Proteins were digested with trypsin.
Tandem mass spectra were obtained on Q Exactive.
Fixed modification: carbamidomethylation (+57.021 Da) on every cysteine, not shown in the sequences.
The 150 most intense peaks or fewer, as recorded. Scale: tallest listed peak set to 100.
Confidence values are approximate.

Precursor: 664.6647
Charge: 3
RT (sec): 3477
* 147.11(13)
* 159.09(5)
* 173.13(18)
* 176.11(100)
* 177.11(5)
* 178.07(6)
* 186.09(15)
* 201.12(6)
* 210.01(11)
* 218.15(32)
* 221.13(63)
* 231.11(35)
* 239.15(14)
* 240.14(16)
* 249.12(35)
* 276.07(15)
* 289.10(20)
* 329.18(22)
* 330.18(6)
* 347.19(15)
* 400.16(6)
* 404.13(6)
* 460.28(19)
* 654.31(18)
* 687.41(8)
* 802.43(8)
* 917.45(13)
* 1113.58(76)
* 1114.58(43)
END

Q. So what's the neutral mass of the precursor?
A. First m/z − 1.00728, then × 3: 1990.972 Da.

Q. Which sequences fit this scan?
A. FTVDCQKPVDDNIIEAK, very strong, 99%

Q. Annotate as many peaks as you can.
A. 147.11 y1, 218.15 y2, 347.19 y3, 460.28 y4, 687.41 y6, 802.43 y7, 1113.58 y10, 249.12 b2, 201.12 y2-NH3, 329.18 y3-H2O, 231.11 b2-H2O, 221.13 a2, 276.07 internal-DC, 289.10 internal-CQ, 404.13 internal-DCQ, 654.31 internal-PVDDNI, 330.18 y3-H2O isotope, 1114.58 y10 isotope

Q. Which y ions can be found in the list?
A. y1, y2, y3, y4, y6, y7 and y10.

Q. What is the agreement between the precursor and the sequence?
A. A theoretical m/z of 664.6629 puts the error at +2.6 ppm.

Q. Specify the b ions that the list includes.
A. b2.

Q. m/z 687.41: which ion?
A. Identity of m/z 687.41: y6 - the last 6 residues (NIIEAK), charge 1+.